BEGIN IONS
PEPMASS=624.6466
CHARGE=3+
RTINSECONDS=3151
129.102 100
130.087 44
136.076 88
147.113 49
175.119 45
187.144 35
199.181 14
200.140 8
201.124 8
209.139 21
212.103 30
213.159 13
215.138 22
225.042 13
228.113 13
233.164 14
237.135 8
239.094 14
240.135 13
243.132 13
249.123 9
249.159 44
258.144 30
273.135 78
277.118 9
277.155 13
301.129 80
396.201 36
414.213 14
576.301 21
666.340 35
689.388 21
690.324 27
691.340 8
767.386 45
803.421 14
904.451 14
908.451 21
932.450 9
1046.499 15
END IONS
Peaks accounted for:
147.11: y1+
576.30: y5+
689.39: y6+
301.13: b2+
414.21: b3+
690.32: b5+
803.42: b6+
932.45: b7+
1046.50: b8+
129.10: y1-H2O+
130.09: y1-NH3+
258.14: y2-NH3+
396.20: b3-H2O+
273.14: a2+
904.45: a7+
187.14: int LT-CO
215.14: int LT
243.13: int EL
249.12: int FE-CO
249.16: int YI-CO
277.12: int FE
277.16: int YI
136.08: imm(Y)
Peptide candidates:
- HYIFELENHLTEAQK, 99%
PTMs: none; Formula: C85H126N22O26; Theoretical neutral mass: 1870.9214 Da; Matched intensity: 71%; Bond coverage: 9 of 14; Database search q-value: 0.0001

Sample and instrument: In terms of species, the sample is from Arabidopsis thaliana. Recorded for this sample: strain: Col-0; material: roots; treatment: naphthyl acetic acid; dose: 5 µM; time: 3 days after treatment (17 days growth); medium: 0.3x Murashige and Skoog, 1% sucrose, liquid; extract: anti-GFP co-immunoprecipitation of crosslinked microsomes. Enzyme used for proteolysis: trypsin. The spectra were recorded on Q Exactive.